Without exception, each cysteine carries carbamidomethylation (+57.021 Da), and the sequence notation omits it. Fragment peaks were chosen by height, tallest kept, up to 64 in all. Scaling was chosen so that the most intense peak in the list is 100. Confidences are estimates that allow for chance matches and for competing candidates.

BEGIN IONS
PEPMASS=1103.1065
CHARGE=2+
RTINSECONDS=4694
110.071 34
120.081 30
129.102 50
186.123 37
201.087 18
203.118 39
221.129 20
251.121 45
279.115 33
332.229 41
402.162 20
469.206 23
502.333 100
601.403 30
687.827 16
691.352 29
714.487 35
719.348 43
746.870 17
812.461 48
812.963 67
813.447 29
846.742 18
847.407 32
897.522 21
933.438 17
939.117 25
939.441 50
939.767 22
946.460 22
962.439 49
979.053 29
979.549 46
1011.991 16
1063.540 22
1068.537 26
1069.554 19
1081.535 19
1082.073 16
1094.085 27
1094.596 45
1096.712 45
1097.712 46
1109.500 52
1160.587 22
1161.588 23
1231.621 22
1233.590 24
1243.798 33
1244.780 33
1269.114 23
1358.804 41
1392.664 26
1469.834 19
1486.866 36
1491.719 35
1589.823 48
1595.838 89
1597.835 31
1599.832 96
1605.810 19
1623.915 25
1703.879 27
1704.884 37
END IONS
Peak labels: y3 +GKK (332.229), y5 +GL (502.333), y6 +V (601.403), y7 +L (714.487), y11 (1096.712), y12 +F (1243.798), y13 +D (1358.804), y14 +Q (1486.866), y15 +H (1623.915), y15^2 (812.461), y17^2 +GL (897.522), y18^2 +Y (979.053), b4 (469.206), b6 +LH (719.348), b7 +Q (847.407), b8 +D (962.439), b9 +F (1109.500), b12 +PSV (1392.664), b13 +V (1491.719), b15 +LV (1703.879), y1-18 (129.102), y14-17 (1469.834), b12-18^2 (687.827), a2 (221.129), a6 (691.352), precursor-18^2 (1094.085), precursor-17^2 (1094.596), internal GK (186.123), Imm-H (110.071), Imm-F (120.081), y15^2 iso1 (812.963), y18^2 iso1 (979.549), y11 iso1 (1097.712), b15 iso1 (1704.884)
Leading candidate: TFYGLHQDFPSVVLVGLGKK
ID confidence: 99%
Modified residues: none; Molecular formula: C105H161N25O27; Precursor mass error: -0.4 ppm; Explained intensity: 59%; Taxon: Homo sapiens; Observed mass: 2204.198 Da

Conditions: The sample originates from Homo sapiens. Recorded for this sample: extract: whole proteome; method: triplex SILAC (light/medium/heavy), basic reversed-phase fractionation, Q Exactive; silac mix: light lenalidomide 1 uM, medium lenalidomide 10 uM, heavy DMSO; fraction: 09. The digesting enzyme was trypsin. The method of fragmentation was HCD.